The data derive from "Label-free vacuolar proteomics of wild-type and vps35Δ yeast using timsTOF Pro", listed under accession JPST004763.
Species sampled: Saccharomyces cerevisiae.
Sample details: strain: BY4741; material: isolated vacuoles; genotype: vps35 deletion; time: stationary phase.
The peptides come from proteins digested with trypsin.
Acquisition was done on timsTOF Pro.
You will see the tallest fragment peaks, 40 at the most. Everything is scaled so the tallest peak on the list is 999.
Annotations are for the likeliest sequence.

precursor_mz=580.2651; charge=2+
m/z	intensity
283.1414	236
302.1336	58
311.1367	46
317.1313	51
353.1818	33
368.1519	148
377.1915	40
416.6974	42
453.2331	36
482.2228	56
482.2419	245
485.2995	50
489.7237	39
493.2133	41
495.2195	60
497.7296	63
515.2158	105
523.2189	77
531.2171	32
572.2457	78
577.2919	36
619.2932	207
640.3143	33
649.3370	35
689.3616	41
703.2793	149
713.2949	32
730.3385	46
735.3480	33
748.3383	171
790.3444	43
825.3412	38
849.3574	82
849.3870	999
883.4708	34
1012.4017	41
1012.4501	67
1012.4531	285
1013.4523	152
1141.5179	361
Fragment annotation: y7 at 849.3870 | y8 at 1012.4531 | y4 at 482.2419 | a2 at 283.1414 | y5 at 619.2932 | y6 at 748.3383 | y8 13C at 1013.4523 | internal TEH at 368.1519 | b4-H2O at 523.2189 | y8-H2O^2+ at 497.7296 | y6-H2O at 730.3385 | b2 at 311.1367 | b6 at 825.3412 | internal YTEH at 531.2171
Likeliest peptide: FYTEHFGMK, 0.99
PTMs: none
Formula: C55H74N12O14S
Theoretical neutral mass: 1158.5168 Da
Precursor error: -1.0 ppm
Share of listed intensity explained: 62%
Bond coverage: 6 of 8
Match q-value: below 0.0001
Source protein: Glyoxalase I (GLO1, P50107)
Protein positions: 39-47
Organism: Saccharomyces cerevisiae
Observed mass: 1158.516 Da
Order not shown by the fragments: G7-K9